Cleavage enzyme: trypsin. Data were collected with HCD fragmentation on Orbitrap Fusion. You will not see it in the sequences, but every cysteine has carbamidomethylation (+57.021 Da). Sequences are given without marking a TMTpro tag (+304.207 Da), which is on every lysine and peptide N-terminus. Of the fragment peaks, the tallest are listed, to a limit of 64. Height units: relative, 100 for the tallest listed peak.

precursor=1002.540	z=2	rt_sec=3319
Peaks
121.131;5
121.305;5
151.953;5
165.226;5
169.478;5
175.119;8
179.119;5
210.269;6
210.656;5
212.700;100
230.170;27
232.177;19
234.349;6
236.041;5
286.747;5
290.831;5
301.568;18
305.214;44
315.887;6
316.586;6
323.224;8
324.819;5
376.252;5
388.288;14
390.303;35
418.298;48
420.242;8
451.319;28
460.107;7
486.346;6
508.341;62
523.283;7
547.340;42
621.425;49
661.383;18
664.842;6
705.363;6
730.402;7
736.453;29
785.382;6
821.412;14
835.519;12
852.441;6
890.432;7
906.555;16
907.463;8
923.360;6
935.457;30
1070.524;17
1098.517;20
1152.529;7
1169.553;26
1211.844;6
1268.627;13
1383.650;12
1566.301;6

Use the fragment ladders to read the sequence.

The neutral mass calculated from the precursor m/z 1002.540 and charge 2+ is 2003.065 Da.

y ions, from the C-terminus, starting at water plus a proton (19.018):
y1 451.319: +432.301 = K(+304.21)
y2 508.341: +57.022 = G
y3 621.425: +113.084 = L/I
y4 736.453: +115.028 = D
y5 835.519: +99.066 = V
y6 906.555: +71.036 = A
Difference between MH+ and the last y ion: 1097.52 = an unassigned stretch

b ions read from the N-terminal end; the starting point is a proton (1.007):
b1 418.298: +417.291 = L/I with the terminal +304.21
b2 547.340: +129.042 = E
b3 661.383: +114.043 = N
b4 821.412: +160.029 = C(+57.02)
b5 935.457: +114.045 = N
b6 1098.517: +163.060 = Y
b7 1169.553: +71.036 = A
b8 1268.627: +99.074 = V
b9 1383.650: +115.023 = D
Subtract the last b ion from the whole peptide (MH+, less water): 602.41 = an unassigned stretch

The peptide matched here is LENCNYAVDLGK; its mass is calculated as 2003.064 Da. The ladders do not distinguish L from I.

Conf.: confident
Interpreted peaks: intact tag 305.214, a1 390.303, b1 418.298, y1 451.319, y2 508.341, b2 547.340, y3 621.425, b3 661.383, y4 736.453, y11-NH3²⁺ 785.382, b4 821.412, y5 835.519, y6 906.555, a5 907.463, b5 935.457, a6 1070.524, b6 1098.517, b7-NH3 1152.529, b7 1169.553, b8 1268.627, b9 1383.650